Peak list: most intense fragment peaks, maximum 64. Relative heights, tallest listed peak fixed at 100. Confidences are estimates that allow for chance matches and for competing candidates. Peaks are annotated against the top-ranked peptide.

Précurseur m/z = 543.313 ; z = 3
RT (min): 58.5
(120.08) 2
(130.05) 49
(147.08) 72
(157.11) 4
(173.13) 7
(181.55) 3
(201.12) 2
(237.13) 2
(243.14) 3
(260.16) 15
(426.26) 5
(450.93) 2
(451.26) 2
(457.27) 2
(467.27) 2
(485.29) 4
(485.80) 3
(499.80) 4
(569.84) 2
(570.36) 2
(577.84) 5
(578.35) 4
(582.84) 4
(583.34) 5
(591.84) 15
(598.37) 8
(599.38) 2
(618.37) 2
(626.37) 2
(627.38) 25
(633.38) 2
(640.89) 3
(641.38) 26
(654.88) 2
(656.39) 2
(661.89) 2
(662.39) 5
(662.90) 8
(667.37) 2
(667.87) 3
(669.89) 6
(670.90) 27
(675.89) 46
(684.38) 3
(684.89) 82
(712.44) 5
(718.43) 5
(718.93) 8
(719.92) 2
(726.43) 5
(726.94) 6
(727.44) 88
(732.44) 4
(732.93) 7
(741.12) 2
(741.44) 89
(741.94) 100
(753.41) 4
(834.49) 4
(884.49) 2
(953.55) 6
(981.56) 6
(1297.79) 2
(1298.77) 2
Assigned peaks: y1 +Q 147.08, y2 +L 260.16, b4 485.29, b5 +L 598.37, b7(2+) +PR 426.26, b8(2+) +F 499.80, b10(2+) +PS 591.84, b11(2+) +V 641.38, b12(2+) +S 684.89, b13(2+) +L 741.44, y1-NH3 130.05, y2-NH3 243.14, b7-NH3 834.49, b8-NH3 981.56, b10-H2O(2+) 582.84, b12-H2O(2+) 675.89, internal-LS-CO 173.13, internal-LS 201.12, internal-PRFPSV 684.38, imm. F 120.08, b10-H2O(2+) 13C 583.34, b13(2+) 13C 741.94
Peptide: RQLSLPRFPSVSLQ (very strong)
PTMs: none | Calculated mass: 1626.9206 Da | Bonds covered: 8 of 13 | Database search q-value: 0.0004 | Residues whose order the peaks leave open: R1-S4, P6-R7, P9-S10

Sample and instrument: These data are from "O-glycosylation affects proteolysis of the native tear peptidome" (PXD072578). Species of origin: Homo sapiens. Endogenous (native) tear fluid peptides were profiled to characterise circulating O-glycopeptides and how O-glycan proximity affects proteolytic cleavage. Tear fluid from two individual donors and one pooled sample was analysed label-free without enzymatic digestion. Experimental condition: material: tear fluid; extract: endogenous peptides (10 kDa filtrate). A protease was not used on the sample before the peptides were measured. Instrument: Orbitrap Eclipse; fragmentation: HCD.